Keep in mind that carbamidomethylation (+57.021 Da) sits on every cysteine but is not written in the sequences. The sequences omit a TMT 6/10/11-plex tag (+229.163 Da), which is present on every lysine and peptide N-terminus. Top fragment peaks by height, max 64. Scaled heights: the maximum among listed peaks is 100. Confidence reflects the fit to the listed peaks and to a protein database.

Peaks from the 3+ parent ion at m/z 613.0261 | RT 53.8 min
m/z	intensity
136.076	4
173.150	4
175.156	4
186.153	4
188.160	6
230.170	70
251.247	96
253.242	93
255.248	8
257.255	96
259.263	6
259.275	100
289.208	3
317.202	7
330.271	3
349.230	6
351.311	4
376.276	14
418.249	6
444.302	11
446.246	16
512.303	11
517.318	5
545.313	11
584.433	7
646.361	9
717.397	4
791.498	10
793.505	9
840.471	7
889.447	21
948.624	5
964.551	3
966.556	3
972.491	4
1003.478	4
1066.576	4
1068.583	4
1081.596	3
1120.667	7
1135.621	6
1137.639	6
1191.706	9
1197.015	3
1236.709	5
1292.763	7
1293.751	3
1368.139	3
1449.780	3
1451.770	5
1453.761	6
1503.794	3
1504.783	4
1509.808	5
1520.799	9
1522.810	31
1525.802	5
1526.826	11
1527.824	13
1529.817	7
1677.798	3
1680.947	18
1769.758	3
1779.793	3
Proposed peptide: SEVTAGDGGTKK (secure)
Monoisotopic mass: 1836.0561 Da | Explained intensity: 23% | Backbone bonds with an ion: 7 of 11 | Organism: Mytilus galloprovincialis | Observed mass: 1836.056 Da
Labelled peaks: tag ion 230.170, a1 289.208, b1 317.202, y1 376.276, a2 418.249, b2 446.246, a3 517.318, b3 545.313, b4 646.361, b5 717.397, b7 889.447, y5 948.624, y7 1120.667, y8 1191.706, y9 1292.763

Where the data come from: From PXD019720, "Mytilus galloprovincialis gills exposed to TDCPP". Derived from Mytilus galloprovincialis. Recorded for this sample: run type: fraction series; material: gills; mixed conditions: control, solvent control (acetone) and TDCPP 10 µg/L at 7 and 28 days; extract: high pH reversed-phase peptide fraction; fraction: fraction 4. The enzyme used for digestion was trypsin. MS/MS acquired on LTQ Orbitrap Elite.